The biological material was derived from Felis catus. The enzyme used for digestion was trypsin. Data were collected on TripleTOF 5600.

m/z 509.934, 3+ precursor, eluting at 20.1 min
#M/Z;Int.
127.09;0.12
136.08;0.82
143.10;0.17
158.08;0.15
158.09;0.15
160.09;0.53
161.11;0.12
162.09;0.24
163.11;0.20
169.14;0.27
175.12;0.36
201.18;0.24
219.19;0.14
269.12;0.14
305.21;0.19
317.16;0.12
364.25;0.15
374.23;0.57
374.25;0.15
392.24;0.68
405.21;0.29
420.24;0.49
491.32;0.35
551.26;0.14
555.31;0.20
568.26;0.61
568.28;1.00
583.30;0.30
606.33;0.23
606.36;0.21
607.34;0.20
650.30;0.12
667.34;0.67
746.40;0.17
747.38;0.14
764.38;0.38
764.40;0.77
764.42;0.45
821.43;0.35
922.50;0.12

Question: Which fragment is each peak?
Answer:
136.08  Y immonium
158.09  y1-NH3
175.12  y1
305.21  whole tag
364.25  a1
392.24  b1
405.21  y3
491.32  b2
568.28  y4
606.33  b3
667.34  y5
746.40  b5-H2O
747.38  y6-NH3
764.40  b5
821.43  y7

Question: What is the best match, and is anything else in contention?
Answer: [iTRAQ8plex]-SVDTGPVYTER - secure

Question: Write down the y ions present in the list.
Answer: y1, y3, y4, y5 and y7.

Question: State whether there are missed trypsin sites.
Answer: Missed cleavages: none.